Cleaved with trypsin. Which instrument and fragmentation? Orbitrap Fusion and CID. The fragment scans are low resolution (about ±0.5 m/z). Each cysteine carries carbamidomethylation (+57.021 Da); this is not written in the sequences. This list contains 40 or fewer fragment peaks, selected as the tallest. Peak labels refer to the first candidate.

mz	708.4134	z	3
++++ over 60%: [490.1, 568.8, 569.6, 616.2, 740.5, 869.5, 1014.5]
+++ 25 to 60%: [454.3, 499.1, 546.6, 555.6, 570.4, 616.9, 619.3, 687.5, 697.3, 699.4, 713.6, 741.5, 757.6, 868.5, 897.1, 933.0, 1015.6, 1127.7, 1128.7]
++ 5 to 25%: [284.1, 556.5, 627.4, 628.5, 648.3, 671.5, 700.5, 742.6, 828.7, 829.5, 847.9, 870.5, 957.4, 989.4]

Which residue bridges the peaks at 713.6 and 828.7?
A gap of 115.1 fits aspartate (D), residue mass 115.0.

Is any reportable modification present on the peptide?
None to report.

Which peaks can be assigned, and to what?
713.6 is y6 | 828.7 is y7 | 957.4 is y8 | 1014.5 is y9 | 1127.7 is y10 | 627.4 is b6 | 740.5 is b7 | 868.5 is b8 | 499.1 is b9++ | 555.6 is b10++ | 648.3 is b12++ | 847.9 is b15++ | 897.1 is b16++ | 989.4 is b18++ | 546.6 is b10-H2O++ | 741.5 is b7 13C | 1015.6 is y9 13C

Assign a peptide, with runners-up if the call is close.
1) NRVSLGLKQLGEDPWVAIK (99%)

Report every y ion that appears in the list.
y6, y7, y8, y9 and y10.

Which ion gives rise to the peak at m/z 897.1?
The annotation at m/z 897.1 is b16++, which stands for the first 16 residues (NRVSLGLKQLGEDPWV), charge 2+.

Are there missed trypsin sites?
After R2 and K8; 2 in total.

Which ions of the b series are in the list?
b6, b7, b8, b9, b10, b12, b15, b16 and b18.